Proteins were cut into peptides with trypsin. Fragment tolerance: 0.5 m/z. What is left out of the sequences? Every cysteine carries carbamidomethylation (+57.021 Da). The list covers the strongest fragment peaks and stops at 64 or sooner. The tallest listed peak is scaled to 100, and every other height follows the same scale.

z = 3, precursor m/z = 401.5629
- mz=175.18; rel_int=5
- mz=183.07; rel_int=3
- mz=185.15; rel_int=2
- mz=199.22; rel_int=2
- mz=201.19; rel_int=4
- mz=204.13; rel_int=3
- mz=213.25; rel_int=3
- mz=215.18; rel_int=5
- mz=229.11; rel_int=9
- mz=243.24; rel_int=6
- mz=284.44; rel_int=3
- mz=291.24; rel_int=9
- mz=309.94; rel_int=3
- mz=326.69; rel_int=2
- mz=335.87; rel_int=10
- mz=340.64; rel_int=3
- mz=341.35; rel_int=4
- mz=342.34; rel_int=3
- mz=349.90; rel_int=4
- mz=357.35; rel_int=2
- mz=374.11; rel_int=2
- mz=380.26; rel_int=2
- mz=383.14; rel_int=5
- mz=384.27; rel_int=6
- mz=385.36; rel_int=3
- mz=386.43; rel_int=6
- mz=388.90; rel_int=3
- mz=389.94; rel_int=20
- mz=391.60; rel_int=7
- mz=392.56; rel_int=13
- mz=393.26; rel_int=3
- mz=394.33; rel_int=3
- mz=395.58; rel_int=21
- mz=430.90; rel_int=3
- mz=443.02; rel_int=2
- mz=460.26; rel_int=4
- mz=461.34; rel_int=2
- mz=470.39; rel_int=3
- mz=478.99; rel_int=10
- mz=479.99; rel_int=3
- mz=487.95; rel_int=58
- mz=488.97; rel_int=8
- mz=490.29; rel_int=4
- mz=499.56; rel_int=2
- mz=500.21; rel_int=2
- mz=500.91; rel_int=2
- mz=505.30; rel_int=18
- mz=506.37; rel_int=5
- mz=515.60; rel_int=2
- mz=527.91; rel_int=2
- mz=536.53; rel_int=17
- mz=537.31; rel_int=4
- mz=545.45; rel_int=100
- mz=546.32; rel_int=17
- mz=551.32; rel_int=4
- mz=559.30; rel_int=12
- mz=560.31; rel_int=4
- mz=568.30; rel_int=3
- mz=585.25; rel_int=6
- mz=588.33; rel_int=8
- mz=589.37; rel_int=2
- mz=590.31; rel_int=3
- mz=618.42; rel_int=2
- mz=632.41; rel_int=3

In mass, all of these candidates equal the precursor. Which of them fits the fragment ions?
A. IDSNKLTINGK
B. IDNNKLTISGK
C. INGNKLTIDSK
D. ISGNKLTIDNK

B
Matched ions (b and y): 9 for A, 13 for B, 4 for C and 6 for D.

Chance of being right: 0.99
Assignments: y2 204.13 | b2 229.11 | y3 291.24 | prec-H2O+++ 395.58 | y9-H2O++ 478.99 | y9++ 487.95 | y5 505.30 | y5 iso1 506.37 | y10-H2O++ 536.53 | y10++ 545.45 | b5 585.25 | y6 618.42